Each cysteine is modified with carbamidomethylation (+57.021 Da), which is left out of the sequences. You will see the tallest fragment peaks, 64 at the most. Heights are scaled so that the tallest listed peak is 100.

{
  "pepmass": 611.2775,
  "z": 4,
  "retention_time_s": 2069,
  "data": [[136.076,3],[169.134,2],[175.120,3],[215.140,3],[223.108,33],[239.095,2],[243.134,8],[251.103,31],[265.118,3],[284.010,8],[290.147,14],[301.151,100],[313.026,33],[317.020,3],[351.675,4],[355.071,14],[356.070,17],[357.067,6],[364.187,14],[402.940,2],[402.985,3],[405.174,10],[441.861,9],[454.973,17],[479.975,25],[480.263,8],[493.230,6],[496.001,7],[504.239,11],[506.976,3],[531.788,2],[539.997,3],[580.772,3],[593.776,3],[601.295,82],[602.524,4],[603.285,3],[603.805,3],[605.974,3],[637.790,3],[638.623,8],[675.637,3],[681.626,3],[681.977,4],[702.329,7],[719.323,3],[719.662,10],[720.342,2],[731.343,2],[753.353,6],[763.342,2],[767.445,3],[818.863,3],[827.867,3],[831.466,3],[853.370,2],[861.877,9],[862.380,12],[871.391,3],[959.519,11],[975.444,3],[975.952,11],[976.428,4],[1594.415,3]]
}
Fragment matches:
- y1 +R, 175.12
- y2 +D, 290.15
- y3 +D, 405.17
- y4 +V, 504.24
- y5 +P, 601.30
- y5++, 301.15
- y6++ +T, 351.68
- y18++, 975.44
- y20+++ +LE, 731.34
- b2 +SY, 251.10
- b3 +L, 364.19
- b4 +E, 493.23
- b13++, 719.32
- b16-H2O++, 861.88
- a2, 223.11
- internal-LE-CO, 215.14
- internal-LE, 243.13
- imm. Y, 136.08
- b16-H2O++ isotope, 862.38
Assignment: SYLEGSSDNQLKDSESTPVDDR
Certainty: 0.90
Calculated monoisotopic mass: 2441.0830 Da
Explained intensity: 56%
Protein: Probable ATP-dependent RNA helicase DDX20 (DDX20, Q9UHI6)
Organism: Homo sapiens
Measured neutral mass: 2441.081 Da
Order taken from the database: S1-Y2, G5-D13, S14-S16

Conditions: Biological source: Homo sapiens. The protease used was trypsin. Fragmentation method: HCD.